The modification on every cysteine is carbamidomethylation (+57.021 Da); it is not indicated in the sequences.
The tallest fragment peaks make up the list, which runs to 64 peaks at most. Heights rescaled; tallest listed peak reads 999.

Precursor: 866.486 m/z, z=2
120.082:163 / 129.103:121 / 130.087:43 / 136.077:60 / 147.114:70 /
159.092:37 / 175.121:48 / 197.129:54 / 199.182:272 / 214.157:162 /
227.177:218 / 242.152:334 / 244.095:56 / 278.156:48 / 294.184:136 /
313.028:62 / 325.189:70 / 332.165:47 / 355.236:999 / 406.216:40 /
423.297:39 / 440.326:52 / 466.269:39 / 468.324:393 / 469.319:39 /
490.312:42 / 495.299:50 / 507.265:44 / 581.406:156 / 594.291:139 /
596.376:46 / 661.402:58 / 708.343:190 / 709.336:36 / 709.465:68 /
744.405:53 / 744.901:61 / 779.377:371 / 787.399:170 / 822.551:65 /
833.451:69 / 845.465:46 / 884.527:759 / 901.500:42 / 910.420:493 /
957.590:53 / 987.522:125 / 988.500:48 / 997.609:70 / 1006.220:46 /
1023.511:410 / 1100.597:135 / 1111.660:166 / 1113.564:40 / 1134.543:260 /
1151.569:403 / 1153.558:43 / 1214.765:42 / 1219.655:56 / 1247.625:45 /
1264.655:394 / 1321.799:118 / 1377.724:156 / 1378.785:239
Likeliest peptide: LIQILQLMANSTQMK
Certainty: 99%
Other possibilities: none found
Theoretical neutral mass: 1730.9423 Da | Intensity explained: 64% | Backbone bonds with an ion: 13 of 14 | Protein match: N-alpha-acetyltransferase 40 (NAA40, Q86UY6) | Taxon: Homo sapiens
Assigned peaks: y1-H2O = 129.103, y1-NH3 = 130.087, y1 = 147.114, a2 = 199.182, int(IQ-CO) = 214.157, b2 = 227.177, int(IQ) = 242.152, y2 = 278.156, b3 = 355.236, y3 = 406.216, a4 = 440.326, b4 = 468.324, y4 = 507.265, b5 = 581.406, y5 = 594.291, y6 = 708.343, b6 = 709.465, y13-H2O(2+) = 744.405, y13-H2O(2+) M+1 = 744.901, y7 = 779.377, b7 = 822.551, y8 = 910.420, y9 = 1023.511, y10-NH3 = 1134.543, y10 = 1151.569, y11-NH3 = 1247.625, y11 = 1264.655, y12 = 1377.724

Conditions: The sample comes from Homo sapiens. Fragmentation | HCD.